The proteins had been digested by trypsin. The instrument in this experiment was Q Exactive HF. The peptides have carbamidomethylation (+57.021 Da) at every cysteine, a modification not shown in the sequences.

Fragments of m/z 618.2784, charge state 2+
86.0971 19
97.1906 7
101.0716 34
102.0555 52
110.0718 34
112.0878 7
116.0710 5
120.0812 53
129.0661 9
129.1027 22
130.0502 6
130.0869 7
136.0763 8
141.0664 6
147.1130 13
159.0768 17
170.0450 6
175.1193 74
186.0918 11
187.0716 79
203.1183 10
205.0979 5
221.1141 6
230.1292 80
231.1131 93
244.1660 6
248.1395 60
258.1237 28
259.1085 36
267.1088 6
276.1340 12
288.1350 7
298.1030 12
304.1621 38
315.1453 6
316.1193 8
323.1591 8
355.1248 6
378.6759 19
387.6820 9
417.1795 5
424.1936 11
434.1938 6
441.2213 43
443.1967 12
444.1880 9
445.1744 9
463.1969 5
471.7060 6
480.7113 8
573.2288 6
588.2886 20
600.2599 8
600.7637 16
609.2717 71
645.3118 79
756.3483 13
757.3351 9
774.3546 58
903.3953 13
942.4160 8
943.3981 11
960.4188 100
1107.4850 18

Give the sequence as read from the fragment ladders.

The precursor appears at m/z 618.2784 with charge 2+; its neutral mass is 1234.542 Da.

Start at 19.018 (water plus a proton) and follow the y series from the C-terminus:
y1 175.1193: +156.1015 = R
y2 304.1621: +129.0428 = E
y3 441.2213: +137.0592 = H
y4 588.2886: +147.0673 = F
y5 645.3118: +57.0232 = G
y6 774.3546: +129.0428 = E
y7 903.3953: +129.0407 = E
y8 960.4188: +57.0235 = G
y9 1107.4850: +147.0662 = F
Whole peptide (MH+) minus the last y ion: 128.06 = Q

The peptide assignment is QFGEEGFHER, for which the calculated mass is 1234.537 Da.

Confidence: 0.99
Peaks accounted for: 101.0716 a1, 102.0555 imm E, 110.0718 imm H, 112.0878 imm R-17, 120.0812 imm F, 159.0768 internal GE-28, 175.1193 y1, 187.0716 internal GE, 205.0979 internal FG, 248.1395 a2, 258.1237 b2-18, 259.1085 b2-17, 267.1088 internal HE, 276.1340 b2, 304.1621 y2, 315.1453 b3-18, 323.1591 y5^2, 378.6759 y6-18^2, 387.6820 y6^2, 424.1936 y3-17, 441.2213 y3, 443.1967 y7-18^2, 444.1880 b4-18, 445.1744 b4-17, 471.7060 y8-18^2, 480.7113 y8^2, 573.2288 b5-18, 588.2886 y4, 609.2717 prec-18^2, 645.3118 y5, 756.3483 y6-18, 757.3351 y6-17, 774.3546 y6, 903.3953 y7, 942.4160 y8-18, 943.3981 y8-17, 960.4188 y8, 1107.4850 y9